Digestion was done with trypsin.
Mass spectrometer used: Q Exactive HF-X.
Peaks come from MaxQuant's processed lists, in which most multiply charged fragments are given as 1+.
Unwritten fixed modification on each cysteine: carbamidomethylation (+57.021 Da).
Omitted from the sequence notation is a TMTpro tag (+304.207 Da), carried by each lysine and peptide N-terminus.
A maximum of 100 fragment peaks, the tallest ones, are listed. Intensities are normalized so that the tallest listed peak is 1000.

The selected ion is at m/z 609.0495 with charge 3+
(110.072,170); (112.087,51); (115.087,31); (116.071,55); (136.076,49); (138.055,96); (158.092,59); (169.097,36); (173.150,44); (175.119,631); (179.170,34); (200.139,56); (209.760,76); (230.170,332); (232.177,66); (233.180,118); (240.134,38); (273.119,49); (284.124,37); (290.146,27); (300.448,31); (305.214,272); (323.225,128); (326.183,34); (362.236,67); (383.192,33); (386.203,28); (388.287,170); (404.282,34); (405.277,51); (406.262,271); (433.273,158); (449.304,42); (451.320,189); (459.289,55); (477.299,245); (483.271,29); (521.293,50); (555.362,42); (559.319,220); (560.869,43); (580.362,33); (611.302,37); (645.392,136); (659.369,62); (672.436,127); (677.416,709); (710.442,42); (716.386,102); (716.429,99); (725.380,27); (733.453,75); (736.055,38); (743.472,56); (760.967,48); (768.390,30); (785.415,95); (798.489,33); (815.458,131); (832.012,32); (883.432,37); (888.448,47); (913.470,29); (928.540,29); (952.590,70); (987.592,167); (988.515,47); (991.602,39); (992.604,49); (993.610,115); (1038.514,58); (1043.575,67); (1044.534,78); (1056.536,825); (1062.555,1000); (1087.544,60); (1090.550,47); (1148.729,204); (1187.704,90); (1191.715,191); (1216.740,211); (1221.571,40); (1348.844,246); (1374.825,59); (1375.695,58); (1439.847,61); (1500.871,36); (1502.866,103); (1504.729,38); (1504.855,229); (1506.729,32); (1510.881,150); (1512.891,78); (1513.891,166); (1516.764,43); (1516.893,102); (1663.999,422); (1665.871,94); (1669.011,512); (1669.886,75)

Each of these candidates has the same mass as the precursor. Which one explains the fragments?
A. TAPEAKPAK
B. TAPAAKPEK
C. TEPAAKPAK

Option B.

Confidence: 99%
Identified fragments: 305.214 is tag ion, 406.262 is b1, 449.304 is a2, 451.320 is y1, 459.289 is b2-H2O, 477.299 is b2, 555.362 is y4^2, 580.362 is y2, 645.392 is b4, 677.416 is y3, 710.442 is y8^2, 716.429 is b5, 1148.729 is b6, 1348.844 is y7, 1374.825 is b8